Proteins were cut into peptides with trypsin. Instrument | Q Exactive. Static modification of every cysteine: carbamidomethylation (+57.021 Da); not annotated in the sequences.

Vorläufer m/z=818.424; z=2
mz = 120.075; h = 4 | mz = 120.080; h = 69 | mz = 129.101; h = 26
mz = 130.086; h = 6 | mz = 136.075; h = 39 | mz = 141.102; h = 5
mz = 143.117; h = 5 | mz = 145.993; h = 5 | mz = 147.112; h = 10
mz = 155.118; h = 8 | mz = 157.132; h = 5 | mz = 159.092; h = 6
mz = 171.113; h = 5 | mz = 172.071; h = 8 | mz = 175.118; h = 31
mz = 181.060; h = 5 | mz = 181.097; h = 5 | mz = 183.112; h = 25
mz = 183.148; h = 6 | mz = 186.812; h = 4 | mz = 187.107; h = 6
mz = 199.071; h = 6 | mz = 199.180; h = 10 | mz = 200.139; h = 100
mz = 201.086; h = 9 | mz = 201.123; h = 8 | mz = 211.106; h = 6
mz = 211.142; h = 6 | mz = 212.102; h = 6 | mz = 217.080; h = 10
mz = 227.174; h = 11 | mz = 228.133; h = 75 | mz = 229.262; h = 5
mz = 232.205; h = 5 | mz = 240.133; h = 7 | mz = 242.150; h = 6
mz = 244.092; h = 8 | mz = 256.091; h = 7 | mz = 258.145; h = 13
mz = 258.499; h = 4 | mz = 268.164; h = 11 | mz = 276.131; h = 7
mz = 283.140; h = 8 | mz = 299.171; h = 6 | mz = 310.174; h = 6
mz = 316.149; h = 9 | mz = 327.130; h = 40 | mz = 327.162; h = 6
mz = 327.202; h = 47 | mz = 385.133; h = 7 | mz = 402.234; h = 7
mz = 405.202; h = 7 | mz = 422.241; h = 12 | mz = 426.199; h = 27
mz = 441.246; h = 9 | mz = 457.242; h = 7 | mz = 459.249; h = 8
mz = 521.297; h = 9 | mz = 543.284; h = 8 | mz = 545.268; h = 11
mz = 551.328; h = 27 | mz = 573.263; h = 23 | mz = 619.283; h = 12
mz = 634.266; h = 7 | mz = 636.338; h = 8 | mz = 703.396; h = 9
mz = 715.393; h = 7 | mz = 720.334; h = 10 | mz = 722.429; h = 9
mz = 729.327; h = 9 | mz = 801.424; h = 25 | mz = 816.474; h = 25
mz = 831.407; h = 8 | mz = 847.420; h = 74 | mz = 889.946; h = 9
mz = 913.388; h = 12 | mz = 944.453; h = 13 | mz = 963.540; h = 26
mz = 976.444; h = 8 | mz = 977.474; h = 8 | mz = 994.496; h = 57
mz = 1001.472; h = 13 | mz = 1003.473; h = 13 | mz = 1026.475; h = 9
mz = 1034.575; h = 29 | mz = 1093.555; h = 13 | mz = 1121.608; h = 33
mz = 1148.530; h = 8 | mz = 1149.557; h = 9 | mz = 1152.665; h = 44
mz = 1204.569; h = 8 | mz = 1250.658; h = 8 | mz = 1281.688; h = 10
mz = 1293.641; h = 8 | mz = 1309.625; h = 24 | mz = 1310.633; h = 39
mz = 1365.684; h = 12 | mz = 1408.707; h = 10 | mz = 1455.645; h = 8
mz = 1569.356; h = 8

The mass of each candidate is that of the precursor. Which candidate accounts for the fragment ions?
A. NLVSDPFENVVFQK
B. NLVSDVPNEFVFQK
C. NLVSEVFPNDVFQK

The answer is C. Matching b and y ions: 6 for A, 6 for B and 11 for C.

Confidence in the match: 0.99
Fragment ions:
147.112,y1
422.241,y3
636.338,y5
847.420,y7
994.496,y8
1093.555,y9
1309.625,y11
1408.707,y12
228.133,b2
327.202,b3
543.284,b5
129.101,y1-H2O
130.086,y1-NH3
258.145,y2-NH3
977.474,y8-NH3
211.106,b2-NH3
310.174,b3-NH3
200.139,a2
316.149,internal VSE
327.130,internal PND
426.199,internal PNDV
573.263,internal PNDVF
120.080,immonium F
1310.633,y11+i